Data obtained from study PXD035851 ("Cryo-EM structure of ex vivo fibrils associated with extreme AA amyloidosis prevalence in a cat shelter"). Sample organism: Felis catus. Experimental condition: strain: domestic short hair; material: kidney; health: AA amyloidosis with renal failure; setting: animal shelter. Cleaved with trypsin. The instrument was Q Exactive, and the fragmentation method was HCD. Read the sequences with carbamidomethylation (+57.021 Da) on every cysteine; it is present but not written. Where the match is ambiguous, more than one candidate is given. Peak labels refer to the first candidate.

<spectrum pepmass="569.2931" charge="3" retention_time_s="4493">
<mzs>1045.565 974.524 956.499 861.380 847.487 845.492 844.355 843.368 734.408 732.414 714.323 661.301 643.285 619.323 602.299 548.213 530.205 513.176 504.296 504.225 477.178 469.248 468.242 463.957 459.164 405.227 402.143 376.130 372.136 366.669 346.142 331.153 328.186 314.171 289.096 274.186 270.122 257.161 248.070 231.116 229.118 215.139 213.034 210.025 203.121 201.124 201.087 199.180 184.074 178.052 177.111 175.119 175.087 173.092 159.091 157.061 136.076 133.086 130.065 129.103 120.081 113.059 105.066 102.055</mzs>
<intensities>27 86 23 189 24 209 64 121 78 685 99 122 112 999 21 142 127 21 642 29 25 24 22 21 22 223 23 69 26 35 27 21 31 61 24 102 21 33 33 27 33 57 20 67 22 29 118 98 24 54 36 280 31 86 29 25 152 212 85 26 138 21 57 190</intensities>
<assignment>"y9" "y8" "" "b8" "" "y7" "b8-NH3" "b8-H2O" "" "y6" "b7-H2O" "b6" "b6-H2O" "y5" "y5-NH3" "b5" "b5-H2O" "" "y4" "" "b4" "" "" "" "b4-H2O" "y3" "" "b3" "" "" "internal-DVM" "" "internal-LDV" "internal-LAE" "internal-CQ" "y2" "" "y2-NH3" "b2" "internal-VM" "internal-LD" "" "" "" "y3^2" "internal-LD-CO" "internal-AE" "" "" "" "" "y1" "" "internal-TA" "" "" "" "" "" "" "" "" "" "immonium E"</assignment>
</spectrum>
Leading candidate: SCQTALAEILDVMVR - 99%
PTMs: only the fixed ones
Formula: C71H124N20O24S2
Calculated monoisotopic mass: 1704.8539 Da
Precursor error: +2.1 ppm
Matched intensity: 77%
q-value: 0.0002
Protein match: isoleucine--tRNA ligase (IARS2, A0ABI7W322)
Residues: 845-859
Organism: Felis catus